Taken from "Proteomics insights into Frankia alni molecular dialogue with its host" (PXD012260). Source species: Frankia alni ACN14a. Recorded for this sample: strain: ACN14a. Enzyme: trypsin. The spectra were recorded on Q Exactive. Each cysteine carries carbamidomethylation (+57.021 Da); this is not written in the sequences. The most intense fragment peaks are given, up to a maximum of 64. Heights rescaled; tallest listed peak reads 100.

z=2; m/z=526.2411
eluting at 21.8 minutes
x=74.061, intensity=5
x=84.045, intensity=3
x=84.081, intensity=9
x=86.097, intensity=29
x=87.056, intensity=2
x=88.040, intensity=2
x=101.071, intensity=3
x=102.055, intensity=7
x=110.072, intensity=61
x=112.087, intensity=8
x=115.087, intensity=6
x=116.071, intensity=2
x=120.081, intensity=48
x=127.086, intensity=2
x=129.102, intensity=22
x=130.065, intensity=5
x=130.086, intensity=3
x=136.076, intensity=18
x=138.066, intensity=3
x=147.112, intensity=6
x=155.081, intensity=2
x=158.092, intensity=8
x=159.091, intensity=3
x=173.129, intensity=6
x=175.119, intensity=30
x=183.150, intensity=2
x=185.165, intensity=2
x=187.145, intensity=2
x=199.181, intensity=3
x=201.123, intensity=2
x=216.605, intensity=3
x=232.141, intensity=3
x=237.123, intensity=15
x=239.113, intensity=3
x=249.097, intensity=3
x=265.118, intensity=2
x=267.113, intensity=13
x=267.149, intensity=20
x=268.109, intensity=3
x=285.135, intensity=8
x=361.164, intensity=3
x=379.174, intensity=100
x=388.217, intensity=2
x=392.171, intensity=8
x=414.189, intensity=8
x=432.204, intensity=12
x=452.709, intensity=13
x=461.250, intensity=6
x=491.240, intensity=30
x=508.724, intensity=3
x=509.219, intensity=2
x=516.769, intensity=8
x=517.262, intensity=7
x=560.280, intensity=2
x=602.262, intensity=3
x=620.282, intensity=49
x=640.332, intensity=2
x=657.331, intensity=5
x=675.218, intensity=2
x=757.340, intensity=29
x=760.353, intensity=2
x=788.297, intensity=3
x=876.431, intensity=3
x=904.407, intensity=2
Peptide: FFHEVCGR
Reliability: confident, 99%
Other candidates: nothing close
Chemical formula: C47H66N14O12S | Theoretical neutral mass: 1050.4705 Da | Bond coverage: 7 of 7 | Protein match: MrfA-like Zn-binding domain-containing protein (FRAAL0263, Q0RU05) | Residues: 135-142 | Measured neutral mass: 1050.468 Da | Order not shown by the fragments: none
Assignments:
  84.05 imm E-H2O
  102.06 imm E
  110.07 imm H
  112.09 imm R-NH3
  120.08 imm F
  158.09 y1-NH3
  175.12 y1
  232.14 y2
  267.15 a2
  285.14 int(FH)
  379.17 y6^2
  392.17 y3
  414.19 b3-H2O
  432.20 b3
  452.71 y7^2
  491.24 y4
  620.28 y5
  757.34 y6
  904.41 y7